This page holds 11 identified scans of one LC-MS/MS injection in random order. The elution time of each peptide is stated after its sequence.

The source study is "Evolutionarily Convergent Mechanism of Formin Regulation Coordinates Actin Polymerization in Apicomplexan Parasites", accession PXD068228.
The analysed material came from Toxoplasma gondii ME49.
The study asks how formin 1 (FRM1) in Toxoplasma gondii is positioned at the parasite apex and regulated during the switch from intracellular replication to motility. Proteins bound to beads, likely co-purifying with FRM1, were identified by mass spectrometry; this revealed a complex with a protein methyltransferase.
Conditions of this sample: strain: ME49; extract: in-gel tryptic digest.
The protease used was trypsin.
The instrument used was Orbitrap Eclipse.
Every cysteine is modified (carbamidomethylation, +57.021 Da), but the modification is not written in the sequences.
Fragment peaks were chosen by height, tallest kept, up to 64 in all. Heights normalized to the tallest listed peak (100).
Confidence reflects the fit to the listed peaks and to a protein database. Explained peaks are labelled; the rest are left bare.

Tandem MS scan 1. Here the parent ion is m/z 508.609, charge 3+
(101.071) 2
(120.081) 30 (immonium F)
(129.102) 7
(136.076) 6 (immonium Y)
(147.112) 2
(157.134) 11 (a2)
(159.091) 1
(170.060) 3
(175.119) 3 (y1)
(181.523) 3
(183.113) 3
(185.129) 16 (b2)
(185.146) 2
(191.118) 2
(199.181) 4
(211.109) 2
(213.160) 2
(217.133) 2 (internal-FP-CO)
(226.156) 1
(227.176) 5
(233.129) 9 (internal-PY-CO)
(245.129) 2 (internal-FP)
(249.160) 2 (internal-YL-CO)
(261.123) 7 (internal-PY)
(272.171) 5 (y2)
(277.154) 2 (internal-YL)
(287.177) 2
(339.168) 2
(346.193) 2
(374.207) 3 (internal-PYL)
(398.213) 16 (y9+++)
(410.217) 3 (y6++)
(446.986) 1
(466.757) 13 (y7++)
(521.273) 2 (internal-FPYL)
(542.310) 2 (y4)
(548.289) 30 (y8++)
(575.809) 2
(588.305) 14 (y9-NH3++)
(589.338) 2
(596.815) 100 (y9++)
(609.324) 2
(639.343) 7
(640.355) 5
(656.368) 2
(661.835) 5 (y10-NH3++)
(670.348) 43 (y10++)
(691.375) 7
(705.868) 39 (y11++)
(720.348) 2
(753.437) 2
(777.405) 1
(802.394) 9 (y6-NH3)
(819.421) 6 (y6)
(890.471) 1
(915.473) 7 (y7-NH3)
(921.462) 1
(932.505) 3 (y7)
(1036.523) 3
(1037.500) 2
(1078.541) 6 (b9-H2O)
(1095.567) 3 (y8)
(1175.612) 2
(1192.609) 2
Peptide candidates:
1. IAFPYLYNNRPR (secure)
Recorded at 65.5 min

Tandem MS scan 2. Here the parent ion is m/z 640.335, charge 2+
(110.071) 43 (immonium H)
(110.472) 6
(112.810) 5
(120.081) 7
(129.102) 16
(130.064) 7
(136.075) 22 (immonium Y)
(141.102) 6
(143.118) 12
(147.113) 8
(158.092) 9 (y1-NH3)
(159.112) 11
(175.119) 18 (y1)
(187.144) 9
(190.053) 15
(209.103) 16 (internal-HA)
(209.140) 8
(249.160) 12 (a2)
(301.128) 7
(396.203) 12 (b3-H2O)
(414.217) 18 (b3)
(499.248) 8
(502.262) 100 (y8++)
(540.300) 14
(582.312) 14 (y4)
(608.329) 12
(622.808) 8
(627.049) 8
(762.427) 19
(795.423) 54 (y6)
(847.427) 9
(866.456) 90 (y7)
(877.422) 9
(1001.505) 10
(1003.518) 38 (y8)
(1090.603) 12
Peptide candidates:
1. LYHANVLYMR (secure)
Recorded at 46.6 min

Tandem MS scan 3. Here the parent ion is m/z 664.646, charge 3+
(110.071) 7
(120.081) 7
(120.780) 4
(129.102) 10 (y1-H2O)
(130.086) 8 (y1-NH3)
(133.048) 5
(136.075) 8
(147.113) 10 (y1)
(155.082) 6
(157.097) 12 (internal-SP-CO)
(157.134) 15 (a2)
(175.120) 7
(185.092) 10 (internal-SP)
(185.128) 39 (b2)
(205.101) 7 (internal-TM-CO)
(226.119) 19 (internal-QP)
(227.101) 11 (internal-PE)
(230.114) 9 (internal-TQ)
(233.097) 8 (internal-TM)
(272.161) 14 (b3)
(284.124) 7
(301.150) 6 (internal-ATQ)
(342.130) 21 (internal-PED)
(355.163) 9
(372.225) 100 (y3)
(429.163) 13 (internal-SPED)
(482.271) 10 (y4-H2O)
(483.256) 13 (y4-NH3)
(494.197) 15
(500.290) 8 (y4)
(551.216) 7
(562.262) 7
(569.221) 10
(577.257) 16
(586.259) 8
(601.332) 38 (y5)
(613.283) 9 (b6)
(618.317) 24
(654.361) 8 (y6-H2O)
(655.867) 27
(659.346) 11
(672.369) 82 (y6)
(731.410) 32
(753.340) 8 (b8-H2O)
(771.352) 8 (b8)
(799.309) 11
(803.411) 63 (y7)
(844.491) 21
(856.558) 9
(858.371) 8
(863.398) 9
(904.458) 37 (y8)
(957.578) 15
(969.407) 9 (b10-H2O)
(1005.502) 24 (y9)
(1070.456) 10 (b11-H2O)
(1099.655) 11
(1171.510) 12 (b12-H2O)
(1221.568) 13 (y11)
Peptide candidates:
1. LASPEDSASETTMATQPQK (secure)
Recorded at 40.0 min

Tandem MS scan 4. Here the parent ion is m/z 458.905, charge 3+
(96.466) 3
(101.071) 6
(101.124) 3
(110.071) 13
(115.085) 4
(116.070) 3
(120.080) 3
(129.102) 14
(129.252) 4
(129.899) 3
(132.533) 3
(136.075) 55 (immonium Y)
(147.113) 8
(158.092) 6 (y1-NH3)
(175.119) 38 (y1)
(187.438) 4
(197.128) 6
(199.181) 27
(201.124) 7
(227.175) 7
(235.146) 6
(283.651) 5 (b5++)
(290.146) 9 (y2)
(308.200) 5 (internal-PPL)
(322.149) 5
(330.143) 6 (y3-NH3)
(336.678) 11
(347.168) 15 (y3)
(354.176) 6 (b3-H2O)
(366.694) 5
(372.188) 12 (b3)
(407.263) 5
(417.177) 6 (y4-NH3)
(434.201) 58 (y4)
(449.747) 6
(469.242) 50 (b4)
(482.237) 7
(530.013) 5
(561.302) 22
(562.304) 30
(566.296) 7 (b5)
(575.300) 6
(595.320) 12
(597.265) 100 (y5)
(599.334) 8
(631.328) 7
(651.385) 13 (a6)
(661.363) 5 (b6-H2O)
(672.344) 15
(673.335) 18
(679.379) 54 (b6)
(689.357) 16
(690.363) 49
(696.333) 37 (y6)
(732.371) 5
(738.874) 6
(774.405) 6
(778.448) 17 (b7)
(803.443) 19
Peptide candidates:
1. KNEPPLVYSGDR (secure)
Recorded at 26.2 min

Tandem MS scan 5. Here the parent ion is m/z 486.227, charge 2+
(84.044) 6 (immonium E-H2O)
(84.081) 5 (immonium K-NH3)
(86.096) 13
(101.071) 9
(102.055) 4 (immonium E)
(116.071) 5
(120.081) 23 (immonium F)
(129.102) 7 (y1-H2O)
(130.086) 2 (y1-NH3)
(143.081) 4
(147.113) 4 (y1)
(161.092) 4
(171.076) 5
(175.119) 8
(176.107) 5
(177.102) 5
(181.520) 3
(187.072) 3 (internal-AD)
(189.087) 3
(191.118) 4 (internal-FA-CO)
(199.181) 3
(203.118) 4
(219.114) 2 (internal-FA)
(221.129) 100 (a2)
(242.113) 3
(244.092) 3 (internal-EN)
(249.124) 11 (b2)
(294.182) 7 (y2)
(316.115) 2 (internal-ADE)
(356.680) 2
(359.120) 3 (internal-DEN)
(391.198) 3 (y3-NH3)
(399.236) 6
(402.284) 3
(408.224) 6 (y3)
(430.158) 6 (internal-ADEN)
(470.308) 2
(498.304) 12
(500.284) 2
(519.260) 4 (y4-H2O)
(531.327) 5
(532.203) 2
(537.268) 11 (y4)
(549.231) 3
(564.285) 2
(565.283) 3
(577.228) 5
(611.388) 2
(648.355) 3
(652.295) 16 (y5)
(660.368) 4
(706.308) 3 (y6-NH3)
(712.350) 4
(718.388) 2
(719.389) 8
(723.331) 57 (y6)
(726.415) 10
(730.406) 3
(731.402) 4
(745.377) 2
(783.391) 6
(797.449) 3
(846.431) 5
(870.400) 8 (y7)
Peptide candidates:
1. TFADENFK (secure)
Recorded at 32.2 min

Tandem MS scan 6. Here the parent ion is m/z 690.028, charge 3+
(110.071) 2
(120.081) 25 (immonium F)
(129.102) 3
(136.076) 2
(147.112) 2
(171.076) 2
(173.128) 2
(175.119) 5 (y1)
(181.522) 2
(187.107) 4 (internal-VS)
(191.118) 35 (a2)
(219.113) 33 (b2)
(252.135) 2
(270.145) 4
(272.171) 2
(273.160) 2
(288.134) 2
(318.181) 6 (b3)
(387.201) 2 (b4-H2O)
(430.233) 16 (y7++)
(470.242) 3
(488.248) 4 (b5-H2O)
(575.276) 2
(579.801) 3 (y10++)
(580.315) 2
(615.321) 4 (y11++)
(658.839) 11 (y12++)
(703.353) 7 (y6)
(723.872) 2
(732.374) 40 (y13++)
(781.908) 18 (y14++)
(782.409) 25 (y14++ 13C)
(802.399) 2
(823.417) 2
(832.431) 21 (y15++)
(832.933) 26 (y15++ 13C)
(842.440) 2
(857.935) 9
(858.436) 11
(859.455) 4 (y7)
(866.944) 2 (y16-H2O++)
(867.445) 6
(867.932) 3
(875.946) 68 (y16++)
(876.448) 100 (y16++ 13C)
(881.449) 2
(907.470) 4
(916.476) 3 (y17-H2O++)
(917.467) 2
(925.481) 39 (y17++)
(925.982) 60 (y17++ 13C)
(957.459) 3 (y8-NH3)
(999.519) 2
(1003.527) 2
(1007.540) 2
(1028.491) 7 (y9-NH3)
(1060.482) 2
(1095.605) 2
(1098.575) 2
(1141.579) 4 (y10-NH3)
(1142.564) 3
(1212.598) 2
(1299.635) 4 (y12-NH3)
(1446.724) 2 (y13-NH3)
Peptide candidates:
1. AFVSTVFSALADRPLCASR (secure)
Recorded at 90.6 min

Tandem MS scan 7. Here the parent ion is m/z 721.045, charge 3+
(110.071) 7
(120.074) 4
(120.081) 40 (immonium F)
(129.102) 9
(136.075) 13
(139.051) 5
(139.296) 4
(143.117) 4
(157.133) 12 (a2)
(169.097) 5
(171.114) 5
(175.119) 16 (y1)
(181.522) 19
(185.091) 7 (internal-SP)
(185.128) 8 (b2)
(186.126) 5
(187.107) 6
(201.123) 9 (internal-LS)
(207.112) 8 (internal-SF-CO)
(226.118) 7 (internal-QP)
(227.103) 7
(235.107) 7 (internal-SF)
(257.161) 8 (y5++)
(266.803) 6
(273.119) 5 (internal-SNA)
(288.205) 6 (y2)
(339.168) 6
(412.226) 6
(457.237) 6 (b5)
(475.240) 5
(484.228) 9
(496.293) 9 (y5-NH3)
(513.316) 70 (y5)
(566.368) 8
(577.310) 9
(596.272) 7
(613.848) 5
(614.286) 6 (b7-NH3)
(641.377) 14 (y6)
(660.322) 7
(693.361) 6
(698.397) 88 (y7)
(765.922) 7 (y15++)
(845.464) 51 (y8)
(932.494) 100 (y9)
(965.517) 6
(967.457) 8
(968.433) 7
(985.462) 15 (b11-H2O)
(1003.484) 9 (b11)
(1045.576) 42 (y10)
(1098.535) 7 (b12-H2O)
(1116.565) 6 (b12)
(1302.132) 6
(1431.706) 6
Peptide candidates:
1. ALSNASSPTSSLLSFGQPGALR (secure)
Recorded at 86.6 min

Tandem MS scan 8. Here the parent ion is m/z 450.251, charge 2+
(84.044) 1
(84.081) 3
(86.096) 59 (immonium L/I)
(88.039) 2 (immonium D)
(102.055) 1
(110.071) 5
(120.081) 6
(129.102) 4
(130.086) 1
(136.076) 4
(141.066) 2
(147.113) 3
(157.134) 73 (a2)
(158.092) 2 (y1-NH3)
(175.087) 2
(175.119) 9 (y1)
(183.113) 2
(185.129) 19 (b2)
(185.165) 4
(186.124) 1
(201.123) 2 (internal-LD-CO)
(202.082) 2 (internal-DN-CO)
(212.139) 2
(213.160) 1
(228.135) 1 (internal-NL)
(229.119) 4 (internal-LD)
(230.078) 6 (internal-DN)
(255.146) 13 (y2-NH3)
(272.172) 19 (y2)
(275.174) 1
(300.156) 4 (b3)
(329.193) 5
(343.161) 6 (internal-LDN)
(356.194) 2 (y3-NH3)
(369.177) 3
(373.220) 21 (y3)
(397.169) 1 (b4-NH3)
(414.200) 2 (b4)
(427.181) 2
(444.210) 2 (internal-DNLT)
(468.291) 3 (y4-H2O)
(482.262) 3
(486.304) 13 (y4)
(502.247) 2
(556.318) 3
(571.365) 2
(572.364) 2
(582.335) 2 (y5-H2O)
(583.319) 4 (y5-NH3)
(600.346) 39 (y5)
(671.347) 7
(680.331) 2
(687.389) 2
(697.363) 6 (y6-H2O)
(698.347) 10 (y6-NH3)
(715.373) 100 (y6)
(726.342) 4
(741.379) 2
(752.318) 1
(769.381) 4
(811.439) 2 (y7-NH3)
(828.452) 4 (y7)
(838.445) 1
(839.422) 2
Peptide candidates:
1. ALDNLTPR (secure)
Recorded at 31.2 min

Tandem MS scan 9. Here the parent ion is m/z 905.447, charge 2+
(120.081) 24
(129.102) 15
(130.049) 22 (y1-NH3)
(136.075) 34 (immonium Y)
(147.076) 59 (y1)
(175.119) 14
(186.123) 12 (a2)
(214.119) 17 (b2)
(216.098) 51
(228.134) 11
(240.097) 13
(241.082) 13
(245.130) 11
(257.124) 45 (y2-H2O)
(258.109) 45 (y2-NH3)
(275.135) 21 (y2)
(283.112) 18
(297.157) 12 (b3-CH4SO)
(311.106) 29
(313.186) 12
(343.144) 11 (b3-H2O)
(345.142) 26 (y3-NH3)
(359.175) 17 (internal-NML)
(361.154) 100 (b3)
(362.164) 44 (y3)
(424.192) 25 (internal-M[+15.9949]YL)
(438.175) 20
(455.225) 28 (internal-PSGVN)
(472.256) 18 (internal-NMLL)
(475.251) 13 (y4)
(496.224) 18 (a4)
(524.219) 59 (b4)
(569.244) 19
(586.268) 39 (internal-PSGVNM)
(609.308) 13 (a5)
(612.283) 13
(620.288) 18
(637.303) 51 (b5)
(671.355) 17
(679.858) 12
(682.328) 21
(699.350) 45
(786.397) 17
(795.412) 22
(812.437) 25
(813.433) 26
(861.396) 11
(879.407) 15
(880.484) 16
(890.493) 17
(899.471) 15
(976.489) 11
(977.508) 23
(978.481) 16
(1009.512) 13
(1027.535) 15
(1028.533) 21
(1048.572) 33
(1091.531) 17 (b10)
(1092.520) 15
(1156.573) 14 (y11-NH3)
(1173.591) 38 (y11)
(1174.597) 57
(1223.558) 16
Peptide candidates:
1. NVM[+15.9949]YLPSGVNMLLSQQ (secure)
Recorded at 101.1 min

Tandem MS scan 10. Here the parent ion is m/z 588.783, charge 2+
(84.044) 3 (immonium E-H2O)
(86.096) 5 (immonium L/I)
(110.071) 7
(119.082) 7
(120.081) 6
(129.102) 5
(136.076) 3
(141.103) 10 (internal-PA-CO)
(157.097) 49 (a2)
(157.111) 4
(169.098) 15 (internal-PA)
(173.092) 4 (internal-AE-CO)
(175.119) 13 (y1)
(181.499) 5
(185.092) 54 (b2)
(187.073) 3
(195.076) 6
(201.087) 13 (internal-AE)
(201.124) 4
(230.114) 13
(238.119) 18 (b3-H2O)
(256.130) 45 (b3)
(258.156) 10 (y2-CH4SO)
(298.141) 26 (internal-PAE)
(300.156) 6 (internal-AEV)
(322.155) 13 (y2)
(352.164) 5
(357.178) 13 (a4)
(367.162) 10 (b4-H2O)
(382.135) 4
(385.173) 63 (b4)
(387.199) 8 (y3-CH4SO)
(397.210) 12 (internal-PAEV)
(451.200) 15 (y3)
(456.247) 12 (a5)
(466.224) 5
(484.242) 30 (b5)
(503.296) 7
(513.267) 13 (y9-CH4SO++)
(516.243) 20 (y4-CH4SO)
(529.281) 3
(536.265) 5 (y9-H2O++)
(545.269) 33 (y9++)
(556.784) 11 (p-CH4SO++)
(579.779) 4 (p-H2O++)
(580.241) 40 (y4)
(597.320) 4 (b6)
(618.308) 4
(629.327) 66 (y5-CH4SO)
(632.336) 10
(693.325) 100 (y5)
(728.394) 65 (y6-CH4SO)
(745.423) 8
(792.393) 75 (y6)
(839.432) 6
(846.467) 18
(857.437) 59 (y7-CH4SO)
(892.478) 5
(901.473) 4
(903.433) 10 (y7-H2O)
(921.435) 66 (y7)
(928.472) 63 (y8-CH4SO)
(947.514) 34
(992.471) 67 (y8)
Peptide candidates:
1. SPAEVIEEM[+15.9949]R (secure)
Likely also present: TQTTLESLQR/2 at m/z 588.81, with 230.114 (b2), 503.296 (y4), 632.336 (y5), 745.423 (y6), 846.467 (y7), 947.514 (y8)
Recorded at 31.3 min

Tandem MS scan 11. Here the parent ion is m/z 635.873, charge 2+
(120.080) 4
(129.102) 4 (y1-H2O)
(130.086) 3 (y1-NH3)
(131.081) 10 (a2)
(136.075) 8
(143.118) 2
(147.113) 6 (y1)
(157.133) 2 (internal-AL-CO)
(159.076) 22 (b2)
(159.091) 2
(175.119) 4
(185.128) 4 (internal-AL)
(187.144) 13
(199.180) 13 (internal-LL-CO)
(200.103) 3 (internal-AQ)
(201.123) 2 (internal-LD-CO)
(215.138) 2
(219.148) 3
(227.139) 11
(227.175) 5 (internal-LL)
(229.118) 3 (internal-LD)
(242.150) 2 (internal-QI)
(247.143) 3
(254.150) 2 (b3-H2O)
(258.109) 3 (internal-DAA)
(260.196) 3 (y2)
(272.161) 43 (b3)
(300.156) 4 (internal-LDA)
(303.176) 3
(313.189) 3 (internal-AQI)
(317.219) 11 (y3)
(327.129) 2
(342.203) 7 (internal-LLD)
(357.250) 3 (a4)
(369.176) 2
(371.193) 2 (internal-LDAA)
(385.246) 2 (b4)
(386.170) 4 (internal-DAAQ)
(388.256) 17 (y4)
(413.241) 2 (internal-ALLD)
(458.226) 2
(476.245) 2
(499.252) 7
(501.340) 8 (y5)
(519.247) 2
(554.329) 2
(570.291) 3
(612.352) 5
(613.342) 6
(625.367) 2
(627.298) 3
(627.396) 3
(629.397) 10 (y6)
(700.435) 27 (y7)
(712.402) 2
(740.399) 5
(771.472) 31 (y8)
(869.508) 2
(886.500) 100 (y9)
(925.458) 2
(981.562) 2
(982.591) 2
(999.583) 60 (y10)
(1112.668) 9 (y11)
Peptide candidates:
1. SALLDAAQIAGLK (secure)
Recorded at 81.4 min